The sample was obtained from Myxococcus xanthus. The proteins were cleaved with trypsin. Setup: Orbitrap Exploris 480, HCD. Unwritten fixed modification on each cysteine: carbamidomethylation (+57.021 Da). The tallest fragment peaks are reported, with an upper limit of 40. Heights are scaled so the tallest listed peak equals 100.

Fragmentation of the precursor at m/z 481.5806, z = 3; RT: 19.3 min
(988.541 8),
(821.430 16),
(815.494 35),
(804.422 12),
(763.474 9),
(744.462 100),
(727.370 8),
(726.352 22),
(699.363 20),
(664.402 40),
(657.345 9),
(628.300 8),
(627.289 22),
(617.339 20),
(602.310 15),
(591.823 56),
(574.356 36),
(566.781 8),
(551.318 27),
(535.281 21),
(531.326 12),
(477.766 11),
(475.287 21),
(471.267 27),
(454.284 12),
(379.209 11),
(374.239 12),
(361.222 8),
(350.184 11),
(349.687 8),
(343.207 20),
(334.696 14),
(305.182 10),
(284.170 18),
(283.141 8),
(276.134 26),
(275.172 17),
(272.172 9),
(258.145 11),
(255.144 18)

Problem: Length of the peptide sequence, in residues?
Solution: Its length is 12 residues.

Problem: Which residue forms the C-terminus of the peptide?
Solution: Residue: arginine (R).

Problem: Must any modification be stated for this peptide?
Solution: Negative.

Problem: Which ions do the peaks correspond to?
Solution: 272.17 [y2 +PR], 343.21 [y3 +A], 471.27 [y4 +Q], 602.31 [y5 +M], 699.36 [y6 +P], 350.18 [y6^2+], 477.77 [y8^2+ +RV], 535.28 [y9^2+ +D], 591.82 [y10^2+ +L], 657.35 [y11^2+ +M], 255.14 [y2-17], 627.29 [b5-18], 726.35 [b6-18]

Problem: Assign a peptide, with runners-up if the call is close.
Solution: EMLDRVPMQAPR (secure)
Further peaks fit a co-eluting peptide: FAGLVTVQK, charge 2, m/z 481.79; its peaks: 275.17 [y2], 276.13 [b3], 374.24 [y3], 475.29 [y4], 574.36 [y5], 744.46 [y7], 815.49 [y8]